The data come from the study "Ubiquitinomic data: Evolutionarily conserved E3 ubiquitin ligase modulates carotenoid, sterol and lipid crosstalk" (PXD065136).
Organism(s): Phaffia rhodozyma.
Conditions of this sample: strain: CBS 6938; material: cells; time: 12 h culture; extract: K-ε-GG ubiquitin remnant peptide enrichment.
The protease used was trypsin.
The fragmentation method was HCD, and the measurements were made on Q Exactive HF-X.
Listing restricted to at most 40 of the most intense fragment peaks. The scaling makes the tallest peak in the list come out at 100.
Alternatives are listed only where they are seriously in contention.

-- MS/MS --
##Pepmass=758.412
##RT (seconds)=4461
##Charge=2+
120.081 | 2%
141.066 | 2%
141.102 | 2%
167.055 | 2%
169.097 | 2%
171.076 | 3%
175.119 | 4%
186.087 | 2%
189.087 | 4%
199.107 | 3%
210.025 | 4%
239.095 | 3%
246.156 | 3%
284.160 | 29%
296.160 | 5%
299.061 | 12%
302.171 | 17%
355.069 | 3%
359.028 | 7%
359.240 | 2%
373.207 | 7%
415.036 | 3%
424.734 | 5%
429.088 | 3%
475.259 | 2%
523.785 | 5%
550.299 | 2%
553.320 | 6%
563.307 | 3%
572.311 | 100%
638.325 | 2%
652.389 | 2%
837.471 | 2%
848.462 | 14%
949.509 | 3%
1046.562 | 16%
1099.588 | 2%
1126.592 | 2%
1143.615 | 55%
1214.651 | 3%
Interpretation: STLAPPTPITQSFR, probability 99%
Modifications: none | Elemental formula: C68H110N18O21 | Calculated monoisotopic mass: 1514.8093 Da | Bond coverage: 8 of 13 | Measured neutral mass: 1514.809 Da
Explained peaks: immonium F at 120.081; internal AP-CO at 141.102; internal AP at 169.097; b2-H2O at 171.076; y1 at 175.119; b2 at 189.087; internal PT at 199.107; b3-H2O at 284.160; internal PPT at 296.160; b3 at 302.171; b4 at 373.207; y7++ at 424.734; y8++ at 475.259; y9++ at 523.785; y10-H2O++ at 563.307; y10++ at 572.311; y5 at 638.325; y7 at 848.462; y8 at 949.509; y9 at 1046.562; y10-NH3 at 1126.592; y10 at 1143.615; y11 at 1214.651